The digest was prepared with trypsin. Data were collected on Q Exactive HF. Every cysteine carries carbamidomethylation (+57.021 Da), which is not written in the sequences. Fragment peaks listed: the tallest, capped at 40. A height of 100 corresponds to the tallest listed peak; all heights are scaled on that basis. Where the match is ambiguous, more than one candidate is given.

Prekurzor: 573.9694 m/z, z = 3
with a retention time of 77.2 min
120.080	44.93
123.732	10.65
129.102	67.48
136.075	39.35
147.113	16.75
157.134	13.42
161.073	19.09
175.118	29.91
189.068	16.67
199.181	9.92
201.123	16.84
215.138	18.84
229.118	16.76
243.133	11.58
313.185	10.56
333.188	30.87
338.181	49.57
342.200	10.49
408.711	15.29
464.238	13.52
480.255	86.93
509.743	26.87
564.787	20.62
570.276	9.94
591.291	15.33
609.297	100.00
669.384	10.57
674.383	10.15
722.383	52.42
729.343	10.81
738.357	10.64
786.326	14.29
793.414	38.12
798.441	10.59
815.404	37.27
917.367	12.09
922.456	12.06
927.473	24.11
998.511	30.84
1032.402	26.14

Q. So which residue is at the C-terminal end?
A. Arginine, symbol R.

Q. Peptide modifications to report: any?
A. None to report.

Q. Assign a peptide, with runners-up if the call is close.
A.
- IKGVVGDEEALEFGTR (high)

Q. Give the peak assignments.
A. 120.080 (imm F), 175.118 (y1+), 215.138 (internal LE-CO), 243.133 (internal LE), 313.185 (internal GVVG), 333.188 (y3+), 464.238 (b9++), 480.255 (y4+), 591.291 (y5-H2O+), 609.297 (y5+), 669.384 (b7+), 722.383 (y6+), 793.414 (y7+), 798.441 (b8+), 922.456 (y8+), 927.473 (b9+), 998.511 (b10+)

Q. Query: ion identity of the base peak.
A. m/z 609.297 corresponds to y5+, i.e. the last 5 residues (EFGTR), charge 1+.

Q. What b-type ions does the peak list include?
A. b7, b8, b9 and b10.